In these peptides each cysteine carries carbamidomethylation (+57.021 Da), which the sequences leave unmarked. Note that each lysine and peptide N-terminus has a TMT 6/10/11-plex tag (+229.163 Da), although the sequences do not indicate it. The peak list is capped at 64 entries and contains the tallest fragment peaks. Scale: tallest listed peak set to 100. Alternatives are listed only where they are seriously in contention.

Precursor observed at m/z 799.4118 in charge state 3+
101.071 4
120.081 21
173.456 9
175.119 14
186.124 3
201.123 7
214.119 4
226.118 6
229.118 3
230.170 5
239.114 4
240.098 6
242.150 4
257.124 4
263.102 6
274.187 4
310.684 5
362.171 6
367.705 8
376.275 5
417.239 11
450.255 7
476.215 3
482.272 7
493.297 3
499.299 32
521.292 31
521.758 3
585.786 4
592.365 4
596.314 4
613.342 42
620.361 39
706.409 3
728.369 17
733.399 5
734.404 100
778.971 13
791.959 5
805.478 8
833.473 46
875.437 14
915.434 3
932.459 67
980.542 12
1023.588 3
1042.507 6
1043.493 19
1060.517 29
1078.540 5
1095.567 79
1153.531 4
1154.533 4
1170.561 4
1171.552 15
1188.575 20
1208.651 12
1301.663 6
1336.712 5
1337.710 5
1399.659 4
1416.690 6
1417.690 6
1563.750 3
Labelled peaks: 101.07 Q immonium, 120.08 F immonium, 175.12 y1, 186.12 VN-28 internal, 201.12 DI-28 internal, 214.12 VN internal, 226.12 PQ internal, 229.12 DI internal, 230.17 cleaved tag, 242.15 IQ internal, 257.12 QQ internal, 263.10 FD internal, 274.19 y2, 362.17 VFD internal, 450.26 b2, 476.22 NVFD internal, 482.27 y4-17, 493.30 a3, 499.30 y4, 521.29 b3, 521.76 y9-18^2, 585.79 y10-18^2, 592.37 a4, 596.31 y5-17, 613.34 y5, 620.36 b4, 706.41 a5, 728.37 y6, 734.40 b5, 805.48 a6, 833.47 b6, 875.44 y7, 915.43 y8-17, 932.46 y8, 980.54 b7, 1042.51 y9-18, 1043.49 y9-17, 1060.52 y9, 1078.54 b8-17, 1095.57 b8, 1170.56 y10-18, 1171.55 y10-17, 1188.58 y10, 1208.65 b9, 1301.66 y11, 1336.71 b10, 1337.71 b10 iso1, 1399.66 y12-17, 1416.69 y12, 1417.69 y12 iso1, 1563.75 y13
Candidate: GYAVNVFDIQQGFDNPQVR (almost certain)
Formula: C105[13C]4H163N28[15N]O32
Monoisotopic mass: 2395.2123 Da
Error: +0.5 ppm
Bond coverage: 16 of 18
Protein match: Sterol-4-alpha-carboxylate 3-dehydrogenase, decarboxylating (NSDHL, Q15738)
Protein's organism: Homo sapiens
Order taken from the database: G1-Y2, P16-Q17

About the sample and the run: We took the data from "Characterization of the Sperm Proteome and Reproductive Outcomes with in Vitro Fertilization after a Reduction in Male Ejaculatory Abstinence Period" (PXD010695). organism=Homo sapiens. The sample: material: sperm from semen; clinical group: normal. Protein cleavage by trypsin. Instrument: Orbitrap Fusion; fragmentation: HCD.